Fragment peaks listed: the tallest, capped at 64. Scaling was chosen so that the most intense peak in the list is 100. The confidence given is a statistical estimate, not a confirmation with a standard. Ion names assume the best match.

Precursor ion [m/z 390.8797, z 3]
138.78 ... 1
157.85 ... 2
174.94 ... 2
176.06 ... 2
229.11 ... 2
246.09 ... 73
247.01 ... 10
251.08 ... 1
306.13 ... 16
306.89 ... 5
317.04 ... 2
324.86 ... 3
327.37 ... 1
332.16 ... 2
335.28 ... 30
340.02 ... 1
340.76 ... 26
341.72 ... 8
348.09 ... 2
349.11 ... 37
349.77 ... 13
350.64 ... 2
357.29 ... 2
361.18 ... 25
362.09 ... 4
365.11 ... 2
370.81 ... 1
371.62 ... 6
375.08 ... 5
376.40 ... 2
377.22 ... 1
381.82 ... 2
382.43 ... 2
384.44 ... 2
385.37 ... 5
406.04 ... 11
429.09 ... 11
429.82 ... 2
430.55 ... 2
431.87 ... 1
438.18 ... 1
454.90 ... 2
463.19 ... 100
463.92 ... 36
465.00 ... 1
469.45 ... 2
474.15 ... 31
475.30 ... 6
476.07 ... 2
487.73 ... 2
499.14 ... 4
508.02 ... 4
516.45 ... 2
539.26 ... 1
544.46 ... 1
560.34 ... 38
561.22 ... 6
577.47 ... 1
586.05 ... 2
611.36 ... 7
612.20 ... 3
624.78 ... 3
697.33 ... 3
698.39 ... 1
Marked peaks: 246.09: y2 | 306.13: y5^2 | 349.11: b4^2 | 361.18: y3 | 362.09: y3+i | 371.62: y6^2 | 406.04: b5^2 | 429.09: b2 | 463.19: b6^2 | 474.15: y4 | 475.30: y4+i | 560.34: b3 | 561.22: b3+i | 611.36: y5 | 612.20: y5+i | 697.33: b4 | 698.39: b4+i
Proposed peptide: (+229.16)-QAMHLDAR (secure)
Monoisotopic mass: 1169.6178 Da
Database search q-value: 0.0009

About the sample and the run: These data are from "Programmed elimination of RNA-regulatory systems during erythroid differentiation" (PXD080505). Species listed for the study: Homo sapiens and Mus musculus. Sample details: material: sorted blood reticulocytes; method: TMT multiplexed, SPS-MS3 with FAIMS; fraction: BPRP fraction 12. Enzyme used for proteolysis: trypsin. Fragmentation = CID. MS2 resolution: low (0.5 m/z tolerance).